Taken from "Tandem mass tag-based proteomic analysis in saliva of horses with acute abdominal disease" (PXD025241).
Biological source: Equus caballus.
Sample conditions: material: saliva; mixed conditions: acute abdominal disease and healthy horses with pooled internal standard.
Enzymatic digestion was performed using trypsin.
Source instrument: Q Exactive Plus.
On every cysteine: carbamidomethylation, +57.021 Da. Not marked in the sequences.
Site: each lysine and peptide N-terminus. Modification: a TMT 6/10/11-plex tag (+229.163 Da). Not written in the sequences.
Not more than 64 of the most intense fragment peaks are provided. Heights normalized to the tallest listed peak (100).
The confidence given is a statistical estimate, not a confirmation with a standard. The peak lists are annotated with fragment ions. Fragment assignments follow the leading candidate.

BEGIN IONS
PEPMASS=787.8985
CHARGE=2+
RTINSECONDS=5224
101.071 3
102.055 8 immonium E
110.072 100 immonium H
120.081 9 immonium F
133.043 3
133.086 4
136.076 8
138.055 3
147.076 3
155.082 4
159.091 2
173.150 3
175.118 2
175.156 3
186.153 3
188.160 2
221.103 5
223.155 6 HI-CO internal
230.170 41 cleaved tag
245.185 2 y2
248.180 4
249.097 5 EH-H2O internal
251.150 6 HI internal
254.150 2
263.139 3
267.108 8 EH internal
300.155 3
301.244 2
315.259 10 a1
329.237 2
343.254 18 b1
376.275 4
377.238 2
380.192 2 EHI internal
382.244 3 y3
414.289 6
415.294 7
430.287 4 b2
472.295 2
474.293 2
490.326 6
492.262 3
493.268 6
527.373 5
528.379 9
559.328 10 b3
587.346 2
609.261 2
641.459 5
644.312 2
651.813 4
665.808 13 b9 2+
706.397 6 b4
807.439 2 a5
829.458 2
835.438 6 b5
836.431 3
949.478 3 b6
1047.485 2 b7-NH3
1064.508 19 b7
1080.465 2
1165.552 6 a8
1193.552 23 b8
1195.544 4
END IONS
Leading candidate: ISEFENDEHII
Chance of being right: 0.99
Close rivals: none found
PTMs: only the fixed ones
Formula: C67[13C]4H108N15[15N]O24
Monoisotopic mass: 1573.7827 Da
Error: -0.2 ppm
Share of listed intensity explained: 69%
Neutral mass: 1573.782 Da
Termini: one end was not made by the enzyme
Residues the ladder does not order: none